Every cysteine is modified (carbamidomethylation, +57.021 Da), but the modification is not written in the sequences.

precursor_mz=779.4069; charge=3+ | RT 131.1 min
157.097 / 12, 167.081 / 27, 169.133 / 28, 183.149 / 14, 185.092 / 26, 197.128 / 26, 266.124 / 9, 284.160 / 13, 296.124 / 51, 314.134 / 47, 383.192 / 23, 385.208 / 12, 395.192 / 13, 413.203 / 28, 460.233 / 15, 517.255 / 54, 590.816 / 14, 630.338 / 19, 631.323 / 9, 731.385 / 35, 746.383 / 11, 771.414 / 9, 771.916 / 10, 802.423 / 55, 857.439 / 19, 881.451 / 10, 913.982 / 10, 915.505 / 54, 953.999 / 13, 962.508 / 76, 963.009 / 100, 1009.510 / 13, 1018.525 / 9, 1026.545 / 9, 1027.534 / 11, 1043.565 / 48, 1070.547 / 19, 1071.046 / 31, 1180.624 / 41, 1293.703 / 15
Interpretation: VPSEPLGDTFLHQLATLGPMGR, probability 99%
PTMs: none
Chemical formula: C104H166N28O31S
Theoretical neutral mass: 2335.1995 Da
Mass error: -0.2 ppm
Protein match: Amidase family protein (SPO2583, Q5LQB0)
Protein positions: 197-218
Organism: Ruegeria pomeroyi
Fragment ions: y4 = 460.233; y5 = 517.255; y6 = 630.338; y7 = 731.385; y8 = 802.423; y9 = 915.505; y10 = 1043.565; y11 = 1180.624; y11 2+ = 590.816; y12 = 1293.703; y14 2+ = 771.414; y16 2+ = 857.439; y17 2+ = 913.982; y18 2+ = 962.508; y20 2+ = 1070.547; y21 3+ = 746.383; b2 = 197.128; b3 = 284.160; b4 = 413.203; y10-NH3 = 1026.545; y18-NH3 2+ = 953.999; y19-NH3 2+ = 1018.525; b4-H2O = 395.192; a2 = 169.133; a4 = 385.208; int PS-CO = 157.097; int PS-H2O = 167.081; int PS = 185.092; int HQ = 266.124; int PSE-H2O = 296.124; int PSE = 314.134; int PLGD = 383.192; y14 2+ M+1 = 771.916; y18 2+ M+1 = 963.009; y20 2+ M+1 = 1071.046

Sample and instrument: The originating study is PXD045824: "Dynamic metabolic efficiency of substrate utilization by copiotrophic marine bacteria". The study covers Alteromonas macleodii and Ruegeria pomeroyi DSS-3. The sample: strain: DSS-3; material: cells; medium: glucose + acetate. Cleaved with trypsin. The instrument was Orbitrap Fusion.